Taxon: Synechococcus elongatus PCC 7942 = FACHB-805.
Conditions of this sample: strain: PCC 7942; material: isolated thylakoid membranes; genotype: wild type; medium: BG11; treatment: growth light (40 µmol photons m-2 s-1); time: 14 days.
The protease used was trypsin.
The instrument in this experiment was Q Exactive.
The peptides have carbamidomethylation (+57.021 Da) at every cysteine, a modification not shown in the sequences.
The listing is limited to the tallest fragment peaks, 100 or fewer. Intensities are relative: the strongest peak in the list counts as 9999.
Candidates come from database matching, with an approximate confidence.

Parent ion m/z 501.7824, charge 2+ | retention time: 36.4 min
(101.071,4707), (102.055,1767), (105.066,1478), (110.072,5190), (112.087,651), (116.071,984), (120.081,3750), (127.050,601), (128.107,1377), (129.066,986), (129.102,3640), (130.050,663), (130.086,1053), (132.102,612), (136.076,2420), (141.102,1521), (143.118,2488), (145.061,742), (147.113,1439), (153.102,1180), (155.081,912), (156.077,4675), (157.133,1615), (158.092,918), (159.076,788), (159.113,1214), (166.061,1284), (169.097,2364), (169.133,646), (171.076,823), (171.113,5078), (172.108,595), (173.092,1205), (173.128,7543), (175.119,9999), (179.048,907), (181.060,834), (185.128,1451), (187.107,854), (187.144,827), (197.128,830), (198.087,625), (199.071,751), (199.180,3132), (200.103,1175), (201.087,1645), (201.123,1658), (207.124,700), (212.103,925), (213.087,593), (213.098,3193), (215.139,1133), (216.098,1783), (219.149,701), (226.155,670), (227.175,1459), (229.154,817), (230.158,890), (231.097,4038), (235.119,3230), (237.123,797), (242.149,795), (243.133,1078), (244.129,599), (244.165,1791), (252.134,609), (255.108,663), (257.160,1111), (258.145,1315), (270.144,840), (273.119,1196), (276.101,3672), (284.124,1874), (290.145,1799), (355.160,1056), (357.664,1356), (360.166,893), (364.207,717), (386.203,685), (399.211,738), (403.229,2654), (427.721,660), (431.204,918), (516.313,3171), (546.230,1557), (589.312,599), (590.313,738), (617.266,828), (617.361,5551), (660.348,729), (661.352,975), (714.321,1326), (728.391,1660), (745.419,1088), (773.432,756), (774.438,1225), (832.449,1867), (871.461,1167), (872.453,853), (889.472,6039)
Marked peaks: y1 175.119 | y2 290.145 | y3 403.229 | y4 516.313 | y5 617.361 | y6 745.419 | y7 832.449 | y8 889.472 | b2 171.113 | b3 258.145 | b4 386.203 | y1-NH3 158.092 | y2-NH3 273.119 | y6-NH3 728.391 | y6-H2O^2 364.207 | y8-H2O 871.461 | y8-NH3 872.453 | b2-H2O 153.102 | a2 143.118 | imm. Q 101.071 | imm. R-NH3 112.087
First choice: LGSQTLLDR (confidence 99%)
Molecular formula: C42H75N13O15; Calculated mass: 1001.5506 Da; Mass error: -0.3 ppm; Protein match: Bifunctional protein GlmU (glmU, Q31RJ9); Residues: 26-34